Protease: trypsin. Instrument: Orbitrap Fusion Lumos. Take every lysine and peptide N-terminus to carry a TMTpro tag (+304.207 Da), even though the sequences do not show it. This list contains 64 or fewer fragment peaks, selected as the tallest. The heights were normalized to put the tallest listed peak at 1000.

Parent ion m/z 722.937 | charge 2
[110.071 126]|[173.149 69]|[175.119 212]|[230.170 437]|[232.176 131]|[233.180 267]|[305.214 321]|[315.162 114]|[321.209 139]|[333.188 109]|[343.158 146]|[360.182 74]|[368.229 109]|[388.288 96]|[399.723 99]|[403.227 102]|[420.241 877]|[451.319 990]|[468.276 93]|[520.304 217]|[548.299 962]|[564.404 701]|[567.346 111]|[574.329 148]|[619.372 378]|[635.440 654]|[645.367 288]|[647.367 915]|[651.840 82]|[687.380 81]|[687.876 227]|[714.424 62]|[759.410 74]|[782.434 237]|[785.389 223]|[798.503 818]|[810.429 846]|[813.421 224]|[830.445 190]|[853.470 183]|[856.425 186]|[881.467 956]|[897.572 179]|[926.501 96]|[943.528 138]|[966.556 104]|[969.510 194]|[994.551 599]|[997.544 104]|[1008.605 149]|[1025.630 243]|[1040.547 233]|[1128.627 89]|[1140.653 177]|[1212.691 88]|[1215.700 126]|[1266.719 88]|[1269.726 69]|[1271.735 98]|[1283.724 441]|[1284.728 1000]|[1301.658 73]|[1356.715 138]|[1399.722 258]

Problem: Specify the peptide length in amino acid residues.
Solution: It contains 7 residues.

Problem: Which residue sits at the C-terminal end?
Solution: Lysine, symbol K.

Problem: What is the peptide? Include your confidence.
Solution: DQVYALK
Estimated probability: 99%

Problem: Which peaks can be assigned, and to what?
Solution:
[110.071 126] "?"|[173.149 69] "?"|[175.119 212] "?"|[230.170 437] "?"|[232.176 131] "?"|[233.180 267] "?"|[305.214 321] "intact tag"|[315.162 114] "?"|[321.209 139] "?"|[333.188 109] "?"|[343.158 146] "?"|[360.182 74] "?"|[368.229 109] "?"|[388.288 96] "?"|[399.723 99] "?"|[403.227 102] "?"|[420.241 877] "b1"|[451.319 990] "y1"|[468.276 93] "?"|[520.304 217] "a2"|[548.299 962] "b2"|[564.404 701] "y2"|[567.346 111] "?"|[574.329 148] "?"|[619.372 378] "a3"|[635.440 654] "y3"|[645.367 288] "?"|[647.367 915] "b3"|[651.840 82] "?"|[687.380 81] "?"|[687.876 227] "?"|[714.424 62] "parent-NH3^2+"|[759.410 74] "?"|[782.434 237] "a4"|[785.389 223] "?"|[798.503 818] "y4"|[810.429 846] "b4"|[813.421 224] "?"|[830.445 190] "?"|[853.470 183] "a5"|[856.425 186] "?"|[881.467 956] "b5"|[897.572 179] "y5"|[926.501 96] "?"|[943.528 138] "?"|[966.556 104] "a6"|[969.510 194] "?"|[994.551 599] "b6"|[997.544 104] "?"|[1008.605 149] "y6-NH3"|[1025.630 243] "y6"|[1040.547 233] "?"|[1128.627 89] "?"|[1140.653 177] "?"|[1212.691 88] "?"|[1215.700 126] "?"|[1266.719 88] "?"|[1269.726 69] "?"|[1271.735 98] "?"|[1283.724 441] "?"|[1284.728 1000] "?"|[1301.658 73] "?"|[1356.715 138] "?"|[1399.722 258] "?"

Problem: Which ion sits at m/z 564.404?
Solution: The identity of the m/z 564.404 peak is y2: the last 2 residues (LK), charge 1+.